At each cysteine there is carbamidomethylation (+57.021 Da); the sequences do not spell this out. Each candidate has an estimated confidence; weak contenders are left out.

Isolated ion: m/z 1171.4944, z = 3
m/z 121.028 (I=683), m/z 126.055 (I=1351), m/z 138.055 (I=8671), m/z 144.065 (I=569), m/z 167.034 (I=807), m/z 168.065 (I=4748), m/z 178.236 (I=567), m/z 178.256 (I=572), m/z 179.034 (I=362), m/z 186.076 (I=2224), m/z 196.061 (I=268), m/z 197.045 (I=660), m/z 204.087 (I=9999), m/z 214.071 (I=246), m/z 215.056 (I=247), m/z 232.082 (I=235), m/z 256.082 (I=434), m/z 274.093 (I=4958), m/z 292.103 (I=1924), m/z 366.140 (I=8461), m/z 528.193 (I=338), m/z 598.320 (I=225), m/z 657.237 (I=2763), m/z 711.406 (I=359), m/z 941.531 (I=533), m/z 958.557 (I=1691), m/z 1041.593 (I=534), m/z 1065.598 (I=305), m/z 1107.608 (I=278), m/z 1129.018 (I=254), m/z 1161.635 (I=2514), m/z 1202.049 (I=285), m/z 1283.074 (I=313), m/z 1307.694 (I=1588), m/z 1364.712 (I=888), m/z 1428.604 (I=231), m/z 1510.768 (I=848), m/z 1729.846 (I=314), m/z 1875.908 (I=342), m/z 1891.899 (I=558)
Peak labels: {"138.06": "ox HexNAc fragment", "144.07": "ox HexNAc fragment", "168.07": "ox HexNAc-2H2O", "186.08": "ox HexNAc-H2O", "204.09": "ox HexNAc", "274.09": "ox NeuAc-H2O", "292.10": "ox NeuAc", "366.14": "ox HexHexNAc", "528.19": "ox Hex2HexNAc", "598.32": "b6", "657.24": "ox HexHexNAcNeuAc", "711.41": "b7", "958.56": "Y0", "1161.64": "Y1", "1307.69": "Y1+Fuc", "1364.71": "Y2", "1510.77": "Y2+Fuc"}
Best match: TPLTAN(+2553.91)ITK
Reliability: 90%
Close rivals: none found
Modifications: an N-glycan of composition HexNAc5Hex5Fuc1NeuAc2 on N6
Share of listed intensity explained: 84%
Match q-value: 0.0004
Order not shown by the fragments: T1-N6, T8-K9

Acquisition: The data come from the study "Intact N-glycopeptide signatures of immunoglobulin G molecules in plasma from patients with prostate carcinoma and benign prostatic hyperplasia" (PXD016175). Organism: Homo sapiens. Experimental condition: material: blood plasma, purified IgG; clinical group: benign prostatic hyperplasia; extract: HILIC N-glycopeptide enrichment. Peptides were produced with trypsin as the protease. Instrument and fragmentation method: Orbitrap Fusion Lumos, HCD.